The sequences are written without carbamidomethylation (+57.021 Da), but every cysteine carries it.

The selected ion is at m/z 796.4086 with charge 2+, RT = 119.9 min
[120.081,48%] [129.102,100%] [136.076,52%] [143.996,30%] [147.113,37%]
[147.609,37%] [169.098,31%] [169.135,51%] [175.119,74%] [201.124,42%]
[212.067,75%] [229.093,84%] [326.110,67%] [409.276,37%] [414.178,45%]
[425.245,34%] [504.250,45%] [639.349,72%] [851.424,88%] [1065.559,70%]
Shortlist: {"NNNALTLPDYLTSR": "90%"}
Modified residues: none | Calculated mass: 1590.8002 Da | Precursor mass error: +1.5 ppm | Explained intensity: 56% | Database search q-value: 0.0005 | Source protein: Sodium/proline symporter (putP, B4EYK0) | Protein positions: 104-117 | Species: Proteus mirabilis | Neutral mass: 1590.803 Da
Peak assignments: 136.08 imm Y | 175.12 y(1) | 212.07 b(2)-NH3 | 229.09 b(2) | 326.11 b(3)-NH3 | 414.18 b(4) | 639.35 y(5) | 851.42 y(7) | 1065.56 y(9)

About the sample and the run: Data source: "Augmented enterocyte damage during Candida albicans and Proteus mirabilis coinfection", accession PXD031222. Organisms in this study: Candida albicans and Proteus mirabilis HI4320. Recorded for this sample: strain: HI4320; medium: KBM cell culture medium; treatment: none (unconditioned medium); time: 5 h. Proteins were proteolysed with trypsin. The spectra were recorded on Q Exactive HF.